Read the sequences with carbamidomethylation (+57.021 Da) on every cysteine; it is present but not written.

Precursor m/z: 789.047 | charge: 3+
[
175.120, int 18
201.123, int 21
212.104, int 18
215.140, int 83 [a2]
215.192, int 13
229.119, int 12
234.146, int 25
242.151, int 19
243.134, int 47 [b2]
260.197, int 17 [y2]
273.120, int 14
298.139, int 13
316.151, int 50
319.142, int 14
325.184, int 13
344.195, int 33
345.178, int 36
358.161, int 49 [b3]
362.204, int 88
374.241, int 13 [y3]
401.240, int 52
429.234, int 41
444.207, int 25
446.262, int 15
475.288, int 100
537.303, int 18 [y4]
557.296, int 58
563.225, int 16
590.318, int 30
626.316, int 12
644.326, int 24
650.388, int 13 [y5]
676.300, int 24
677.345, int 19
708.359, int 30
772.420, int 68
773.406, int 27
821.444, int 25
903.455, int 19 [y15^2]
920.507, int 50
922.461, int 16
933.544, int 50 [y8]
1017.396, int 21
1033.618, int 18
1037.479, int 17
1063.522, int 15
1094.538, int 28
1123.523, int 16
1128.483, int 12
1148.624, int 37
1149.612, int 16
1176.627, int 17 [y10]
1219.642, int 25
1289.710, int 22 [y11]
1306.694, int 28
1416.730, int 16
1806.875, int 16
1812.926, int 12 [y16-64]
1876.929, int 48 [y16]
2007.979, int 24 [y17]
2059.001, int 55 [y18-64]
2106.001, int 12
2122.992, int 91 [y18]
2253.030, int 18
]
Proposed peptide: IEDMAMM[Oxidation]THLNEPSVLYNLK - 50% / IEDMAM[Oxidation]MTHLNEPSVLYNLK - 45%
Too few site-determining ions to place the modification firmly.
Neutral mass: 2364.119 Da

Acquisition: Derived from Danio rerio. Recorded for this sample: material: regenerating mandible tissue. Enzyme used for proteolysis: trypsin. Measurements were performed with Q Exactive HF as the instrument. The peak lists were processed by MaxQuant, which moves fragments of known charge to their 1+ m/z.